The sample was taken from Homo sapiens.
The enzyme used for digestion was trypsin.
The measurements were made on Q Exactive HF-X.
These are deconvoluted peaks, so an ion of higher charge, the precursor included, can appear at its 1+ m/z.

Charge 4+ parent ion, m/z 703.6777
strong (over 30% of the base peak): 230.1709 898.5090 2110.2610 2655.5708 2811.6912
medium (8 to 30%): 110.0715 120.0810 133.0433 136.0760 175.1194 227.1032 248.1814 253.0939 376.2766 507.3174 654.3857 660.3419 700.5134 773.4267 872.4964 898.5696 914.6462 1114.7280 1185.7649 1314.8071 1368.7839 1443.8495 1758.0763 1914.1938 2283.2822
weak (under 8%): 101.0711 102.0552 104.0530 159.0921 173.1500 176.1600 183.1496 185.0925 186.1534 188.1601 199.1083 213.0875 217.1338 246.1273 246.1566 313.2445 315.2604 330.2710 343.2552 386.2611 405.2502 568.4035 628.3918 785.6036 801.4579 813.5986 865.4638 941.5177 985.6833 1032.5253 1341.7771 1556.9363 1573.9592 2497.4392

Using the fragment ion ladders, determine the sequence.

A neutral mass of 2810.682 Da follows from the precursor at m/z 703.6777 with charge 4+.

y ions: C-terminus first, starting mass water plus a proton (19.018):
y1 376.2766: +357.2588 = K(+229.16)
y2 507.3174: +131.0408 = M
y3 654.3857: +147.0683 = F
y4 801.4579: +147.0722 = F
y5 898.5090: +97.0511 = P
Last y -> MH+ (whole peptide): 1913.18 = residues left unassigned

Here is the b series, read from the N-terminus and starting from a proton (1.007):
b1 343.2552: +342.2479 = L/I with the terminal +229.16
b2 700.5134: +357.2582 = K(+229.16)
b3 813.5986: +113.0852 = L/I
b4 914.6462: +101.0476 = T
b5 985.6833: +71.0371 = A
b6 1114.7280: +129.0447 = E
b7 1185.7649: +71.0369 = A
b8 1314.8071: +129.0422 = E
b9 1443.8495: +129.0424 = E
b10 1556.9363: +113.0868 = L/I
b11 1914.1938: +357.2575 = K(+229.16)

With a calculated mass of 2810.679 Da, [TMT6plex]-IK[TMT6plex]LTAEAEELK[TMT6plex]PFFMK[TMT6plex] is the matched peptide. The steps do not tell L from I, so the letters chosen there are not shown by the ladders.

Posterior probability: 99%
Fragment assignments:
102.06: imm E
104.05: imm M
120.08: imm F
230.17: whole tag
315.26: a1
343.26: b1
376.28: y1
507.32: y2
568.40: int. LK[TMT6plex]P
628.39: y6(2+)
654.39: y3
700.51: b2
785.60: a3
801.46: y4
813.60: b3
898.51: y5
914.65: b4
985.68: b5
1114.73: b6
1185.76: b7
1314.81: b8
1443.85: b9
1556.94: b10
1914.19: b11
2811.69: p